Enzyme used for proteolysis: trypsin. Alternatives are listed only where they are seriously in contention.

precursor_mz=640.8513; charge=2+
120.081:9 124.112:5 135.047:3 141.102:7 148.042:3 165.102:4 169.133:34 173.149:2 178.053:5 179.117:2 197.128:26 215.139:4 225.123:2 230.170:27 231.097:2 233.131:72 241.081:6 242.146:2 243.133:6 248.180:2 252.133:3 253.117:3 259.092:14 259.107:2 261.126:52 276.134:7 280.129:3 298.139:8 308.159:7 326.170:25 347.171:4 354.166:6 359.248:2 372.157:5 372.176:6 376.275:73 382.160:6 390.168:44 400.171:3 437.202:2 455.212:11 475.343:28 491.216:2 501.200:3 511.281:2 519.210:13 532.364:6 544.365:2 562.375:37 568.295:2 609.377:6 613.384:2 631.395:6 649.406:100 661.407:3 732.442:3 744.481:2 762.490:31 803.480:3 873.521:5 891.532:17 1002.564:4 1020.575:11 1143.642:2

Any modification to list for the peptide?
Yes, it is modified: oxidation on M1 and a TMT 6/10/11-plex tag on K9.

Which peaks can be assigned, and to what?
ion	m/z
y1	376.28
y2	475.34
y3	562.38
y4	649.41
y5	762.49
y6	891.53
y7	1020.58
b2	261.13
b3	390.17
b4	519.21
y1-NH3	359.25
y3-H2O	544.37
y4-H2O	631.40
y5-H2O	744.48
y6-H2O	873.52
y7-H2O	1002.56
b2-CH4SO	197.13
b3-CH4SO	326.17
b3-H2O	372.16
b4-CH4SO	455.21
b4-H2O	501.20
b5-CH4SO	568.30
a2	233.13
a4	491.22
int(LE-CO)	215.14
int(LE-H2O)	225.12
int(EE-CO)	231.10
int(EE-H2O)	241.08
int(LE)	243.13
int(EE)	259.09
int(LEE-H2O)	354.17
int(LEE)	372.18
whole tag	230.17

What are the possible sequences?
M[Oxidation]LEEISSVK[TMT6plex] (secure)

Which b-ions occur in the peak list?
b2, b3 and b4.

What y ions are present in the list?
y1, y2, y3, y4, y5, y6 and y7.

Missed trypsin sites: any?
None.

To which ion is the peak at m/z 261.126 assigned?
The signal at m/z 261.126 is annotated b2: the first 2 residues (ML), charge 1+.